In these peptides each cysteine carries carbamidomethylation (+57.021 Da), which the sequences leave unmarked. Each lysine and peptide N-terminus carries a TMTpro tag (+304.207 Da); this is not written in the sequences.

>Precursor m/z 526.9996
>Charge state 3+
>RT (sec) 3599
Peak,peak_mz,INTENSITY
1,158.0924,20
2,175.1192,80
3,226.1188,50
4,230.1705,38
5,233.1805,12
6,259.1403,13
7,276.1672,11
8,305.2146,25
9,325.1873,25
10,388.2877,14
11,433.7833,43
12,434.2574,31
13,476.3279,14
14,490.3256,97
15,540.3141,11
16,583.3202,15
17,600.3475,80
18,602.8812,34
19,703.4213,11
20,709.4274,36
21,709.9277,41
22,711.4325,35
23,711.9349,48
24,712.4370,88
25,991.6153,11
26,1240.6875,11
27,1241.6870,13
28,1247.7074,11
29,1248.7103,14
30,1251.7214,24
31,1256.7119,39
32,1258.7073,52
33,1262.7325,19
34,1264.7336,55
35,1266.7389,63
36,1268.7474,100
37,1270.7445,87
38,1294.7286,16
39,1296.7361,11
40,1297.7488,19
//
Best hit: EKLPQVTR (0.99)
Theoretical neutral mass: 1577.9750 Da
Precursor mass error: +1.2 ppm
Observed mass: 1577.977 Da
Stretches of unproven order: P4-Q5
Explained peaks: [(158.09, "y1-NH3"), (175.12, "y1"), (259.14, "y2-NH3"), (276.17, "y2"), (305.21, "intact tag"), (325.19, "int. PQV"), (433.78, "b2(2+)"), (434.26, "b1"), (490.33, "b3(2+)"), (583.32, "y5-NH3"), (600.35, "y5"), (602.88, "b5(2+)")]

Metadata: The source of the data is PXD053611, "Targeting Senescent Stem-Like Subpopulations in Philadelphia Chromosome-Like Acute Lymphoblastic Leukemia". Species of origin: Mus musculus. Sample details: run type: fraction series; material: leukemia cells from xenograft; health: CRLF2-rearranged Ph-like B-cell acute lymphoblastic leukemia; treatment: ruxolitinib in vivo; extract: TiO2 phosphopeptide enrichment; mixed channels: ruxolitinib 0, 3, 7, 28, 56 days in two xenograft models; fraction: 20. Digestion was done with trypsin. Instrument = Q Exactive HF; fragmentation = HCD.